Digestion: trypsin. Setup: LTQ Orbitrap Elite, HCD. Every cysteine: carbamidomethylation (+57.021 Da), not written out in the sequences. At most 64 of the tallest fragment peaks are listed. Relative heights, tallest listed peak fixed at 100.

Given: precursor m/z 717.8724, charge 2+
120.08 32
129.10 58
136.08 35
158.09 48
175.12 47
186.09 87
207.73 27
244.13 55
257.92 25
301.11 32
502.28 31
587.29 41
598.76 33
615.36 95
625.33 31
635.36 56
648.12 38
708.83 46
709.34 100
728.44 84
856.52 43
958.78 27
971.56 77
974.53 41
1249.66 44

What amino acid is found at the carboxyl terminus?
Arginine, i.e. R.

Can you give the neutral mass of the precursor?
M = (m/z − 1.00728) × 2 = 1433.730 Da.

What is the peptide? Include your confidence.
1. NADYDKLLAQAGR	confident

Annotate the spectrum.
m/z 615.36: y(6)
m/z 186.09: b(2)
m/z 728.44: y(7)
m/z 971.56: y(9)
m/z 244.13: internal DK
m/z 158.09: a(2)
m/z 175.12: y(1)
m/z 1249.66: y(11)
m/z 136.08: immonium Y
m/z 301.11: b(3)
m/z 502.28: y(5)
m/z 625.33: y(11) 2+

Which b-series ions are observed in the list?
b2 and b3.